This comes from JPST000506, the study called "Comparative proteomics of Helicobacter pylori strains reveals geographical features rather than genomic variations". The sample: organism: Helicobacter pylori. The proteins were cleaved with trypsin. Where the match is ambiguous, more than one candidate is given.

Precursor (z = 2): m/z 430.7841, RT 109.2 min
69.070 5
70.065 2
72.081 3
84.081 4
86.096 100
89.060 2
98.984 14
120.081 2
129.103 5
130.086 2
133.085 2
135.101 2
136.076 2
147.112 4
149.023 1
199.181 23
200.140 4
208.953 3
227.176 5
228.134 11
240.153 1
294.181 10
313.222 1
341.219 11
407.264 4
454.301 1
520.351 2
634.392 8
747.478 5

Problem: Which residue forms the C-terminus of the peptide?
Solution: K, that is, lysine.

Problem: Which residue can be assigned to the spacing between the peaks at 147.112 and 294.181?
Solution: Spacing 147.069 -> phenylalanine (F), residue mass 147.068.

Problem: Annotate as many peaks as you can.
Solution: 84.081 [K-17 immonium], 86.096 [L/I immonium], 120.081 [F immonium], 129.103 [y1-18], 130.086 [y1-17], 147.112 [y1], 199.181 [a2], 200.140 [int(IN-28)], 227.176 [b2], 228.134 [int(IN)], 294.181 [y2], 313.222 [a3], 341.219 [b3], 407.264 [y3], 454.301 [b4], 520.351 [y4], 634.392 [y5], 747.478 [y6]

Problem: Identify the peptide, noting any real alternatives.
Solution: IINLLFK [good, 90%]; LLNLLFK [speculative, 10%]
Mass alone cannot separate the I and L versions.

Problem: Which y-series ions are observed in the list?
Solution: y1, y2, y3, y4, y5 and y6.

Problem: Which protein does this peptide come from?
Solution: DUF3971 domain-containing protein (F7209_06725, A0ABD6HVH0, Helicobacter pylori), residues 148 to 154 (shared; other genes: 41).